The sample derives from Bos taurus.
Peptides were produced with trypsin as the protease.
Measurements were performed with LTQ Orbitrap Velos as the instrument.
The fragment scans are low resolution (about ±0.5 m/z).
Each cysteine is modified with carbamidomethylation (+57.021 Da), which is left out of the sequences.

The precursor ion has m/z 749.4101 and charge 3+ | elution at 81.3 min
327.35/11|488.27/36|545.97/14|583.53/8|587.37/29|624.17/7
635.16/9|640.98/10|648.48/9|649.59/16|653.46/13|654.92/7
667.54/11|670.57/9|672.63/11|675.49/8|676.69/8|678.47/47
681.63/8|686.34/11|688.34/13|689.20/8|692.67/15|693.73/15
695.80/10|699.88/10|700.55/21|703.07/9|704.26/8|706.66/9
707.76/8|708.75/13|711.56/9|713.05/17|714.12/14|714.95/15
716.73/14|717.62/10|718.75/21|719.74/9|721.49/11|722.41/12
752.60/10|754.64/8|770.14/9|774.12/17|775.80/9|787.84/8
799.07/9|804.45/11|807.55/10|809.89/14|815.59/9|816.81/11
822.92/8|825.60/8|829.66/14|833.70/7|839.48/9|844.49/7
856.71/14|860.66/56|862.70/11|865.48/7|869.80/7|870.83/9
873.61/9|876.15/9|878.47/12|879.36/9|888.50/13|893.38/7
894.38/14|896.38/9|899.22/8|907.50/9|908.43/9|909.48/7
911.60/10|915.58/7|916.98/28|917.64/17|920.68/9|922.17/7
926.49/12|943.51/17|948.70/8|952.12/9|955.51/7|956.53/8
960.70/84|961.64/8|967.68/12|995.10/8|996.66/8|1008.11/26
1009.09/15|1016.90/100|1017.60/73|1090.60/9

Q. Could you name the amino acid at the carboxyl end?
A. Arginine, i.e. R.

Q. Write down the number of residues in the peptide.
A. 20 residues.

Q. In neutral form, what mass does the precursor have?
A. Neutral mass = 3 × (m/z − 1.00728) = 2245.208 Da.

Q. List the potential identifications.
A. NVLSLTDKGEVFNELVGKQR (confidence 99%)

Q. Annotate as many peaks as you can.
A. 1016.90 (y18 2+), 960.70 (y17 2+), 860.66 (y15 2+), 678.47 (y18 3+), 488.27 (y4), 587.37 (y5), 916.98 (y16 2+), 700.55 (y6 or b13-H2O 2+), 774.12 (b14 2+), 943.51 (y8), 809.89 (y14 2+), 688.34 (y12 2+), 926.49 (y8-NH3), 752.60 (y13 2+), 1090.60 (y9)

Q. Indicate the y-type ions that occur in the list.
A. y4, y5, y8, y9, y12, y13, y14, y15, y16, y17 and y18.